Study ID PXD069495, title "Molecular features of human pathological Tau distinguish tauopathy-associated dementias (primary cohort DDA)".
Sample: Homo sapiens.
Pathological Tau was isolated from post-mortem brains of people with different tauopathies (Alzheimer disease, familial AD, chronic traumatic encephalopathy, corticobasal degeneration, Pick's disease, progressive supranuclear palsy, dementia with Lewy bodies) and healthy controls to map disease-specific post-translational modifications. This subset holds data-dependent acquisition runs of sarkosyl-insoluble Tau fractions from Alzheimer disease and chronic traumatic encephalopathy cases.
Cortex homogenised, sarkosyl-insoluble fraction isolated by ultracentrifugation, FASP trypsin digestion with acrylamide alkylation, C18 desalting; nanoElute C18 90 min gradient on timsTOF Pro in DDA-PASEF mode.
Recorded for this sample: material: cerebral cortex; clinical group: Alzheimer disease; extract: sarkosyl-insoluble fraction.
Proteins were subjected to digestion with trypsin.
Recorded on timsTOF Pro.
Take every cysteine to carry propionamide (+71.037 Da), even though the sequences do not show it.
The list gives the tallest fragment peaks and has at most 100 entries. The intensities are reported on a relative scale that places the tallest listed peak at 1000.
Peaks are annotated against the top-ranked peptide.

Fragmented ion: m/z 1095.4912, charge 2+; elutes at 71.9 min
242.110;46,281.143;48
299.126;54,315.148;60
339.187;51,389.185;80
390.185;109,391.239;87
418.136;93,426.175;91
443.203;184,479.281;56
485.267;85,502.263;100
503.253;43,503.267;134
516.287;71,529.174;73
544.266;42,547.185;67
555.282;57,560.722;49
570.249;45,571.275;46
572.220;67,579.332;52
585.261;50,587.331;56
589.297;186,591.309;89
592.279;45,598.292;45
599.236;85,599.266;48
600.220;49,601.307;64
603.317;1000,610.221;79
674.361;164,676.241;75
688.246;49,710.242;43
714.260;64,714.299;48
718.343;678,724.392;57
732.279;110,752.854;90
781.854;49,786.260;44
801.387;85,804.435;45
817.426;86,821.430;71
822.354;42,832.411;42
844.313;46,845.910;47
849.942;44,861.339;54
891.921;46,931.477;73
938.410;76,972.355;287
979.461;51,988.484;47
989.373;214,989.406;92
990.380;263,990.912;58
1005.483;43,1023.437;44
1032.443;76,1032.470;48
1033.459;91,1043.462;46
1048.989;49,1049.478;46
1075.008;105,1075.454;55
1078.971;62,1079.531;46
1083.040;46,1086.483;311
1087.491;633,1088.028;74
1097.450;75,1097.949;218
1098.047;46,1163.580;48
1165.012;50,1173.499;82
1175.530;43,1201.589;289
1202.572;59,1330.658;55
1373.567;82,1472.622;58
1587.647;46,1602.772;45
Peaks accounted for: 391.239 -> y3 +MIK; 603.317 -> y5 +PD; 718.343 -> y6 +D; 817.426 -> y7 +V; 1201.589 -> y10 +PCL; 601.307 -> y10(2+); 1330.658 -> y11 +E; 938.410 -> y15(2+); 315.148 -> b2 +QW; 443.203 -> b3 +Q; 732.279 -> b5 +CD; 989.373 -> b7 +QE; 1373.567 -> b10 +PCL; 1472.622 -> b11 +V; 1587.647 -> b12 +D; 544.266 -> y9-NH3(2+); 426.175 -> b3-NH3; 599.236 -> b4-H2O; 600.220 -> b4-NH3; 714.260 -> b5-H2O; 972.355 -> b7-NH3; 1086.483 -> precursor-H2O(2+); 418.136 -> int(QCD); 547.185 -> int(CDQE); 990.380 -> b7 isotope
Candidate peptides:
* QWQCDQEPCLVDPDMIK, probability 99%
Mods: only the fixed ones; Precursor mass error: +4.0 ppm; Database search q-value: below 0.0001; Source protein: Tubulointerstitial nephritis antigen-like (TINAGL1, Q9GZM7); Measured neutral mass: 2188.968 Da